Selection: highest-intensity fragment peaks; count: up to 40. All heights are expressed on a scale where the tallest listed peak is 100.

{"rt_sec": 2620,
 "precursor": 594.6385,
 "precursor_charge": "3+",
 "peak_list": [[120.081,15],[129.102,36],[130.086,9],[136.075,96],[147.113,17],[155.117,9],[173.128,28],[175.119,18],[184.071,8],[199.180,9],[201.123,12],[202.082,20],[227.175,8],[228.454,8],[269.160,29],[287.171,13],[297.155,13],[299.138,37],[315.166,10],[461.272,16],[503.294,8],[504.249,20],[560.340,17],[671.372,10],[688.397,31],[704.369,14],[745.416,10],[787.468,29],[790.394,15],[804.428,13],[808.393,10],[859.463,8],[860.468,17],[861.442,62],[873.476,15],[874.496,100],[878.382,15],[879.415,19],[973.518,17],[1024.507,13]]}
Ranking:
#1 VAHGALSDGAIDAVETQK (60%)
Neutral mass: 1780.894 Da
Identified fragments: y1-H2O 129.102; y1-NH3 130.086; y1 147.113; y7 790.394; b9 808.393; b10 879.415
Further peaks fit a co-eluting peptide: GGSISVQVNSIK, charge 2, m/z 594.83; its peaks: b3 202.082; b4 315.166; y4 461.272; y5 560.340; y6 688.397; y7 787.468; y8 874.496

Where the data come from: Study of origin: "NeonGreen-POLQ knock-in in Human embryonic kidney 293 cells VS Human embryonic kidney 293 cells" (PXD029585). The biological source of the sample is Homo sapiens. Sample details: strain: HEK-293T; material: nuclear extract; extract: mNeonGreen-Trap immunoprecipitation. Digestion of the proteins employed trypsin. Run on Orbitrap Exploris 480, fragmented with HCD.